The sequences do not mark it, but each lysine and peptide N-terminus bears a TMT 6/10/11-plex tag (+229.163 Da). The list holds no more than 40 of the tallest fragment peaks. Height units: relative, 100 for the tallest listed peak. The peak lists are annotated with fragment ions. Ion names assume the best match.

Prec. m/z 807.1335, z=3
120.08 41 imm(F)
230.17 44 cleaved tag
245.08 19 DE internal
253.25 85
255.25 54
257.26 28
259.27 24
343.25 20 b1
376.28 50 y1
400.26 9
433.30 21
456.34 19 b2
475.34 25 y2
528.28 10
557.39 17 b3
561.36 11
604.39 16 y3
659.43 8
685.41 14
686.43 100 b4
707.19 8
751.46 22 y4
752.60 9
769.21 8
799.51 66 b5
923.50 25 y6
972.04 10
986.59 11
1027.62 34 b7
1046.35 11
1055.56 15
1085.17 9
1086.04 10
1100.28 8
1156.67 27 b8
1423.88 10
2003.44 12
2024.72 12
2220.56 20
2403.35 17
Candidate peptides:
1) ILTELLDELNIGDFEVK (0.99)
Modified residues: only the fixed ones | Chemical formula: C105[13C]8H185N21[15N]2O34 | Calculated mass: 2418.3663 Da | Mass error: +5.1 ppm | Explained intensity: 55% | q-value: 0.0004 | Protein's organism: Pisum sativum | Precursor neutral mass: 2418.379 Da

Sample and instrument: Origin (species): Lathyrus oleraceus subsp. oleraceus. Experimental condition: material: seed protein isolate. Digest: trypsin. Spectra from Q Exactive.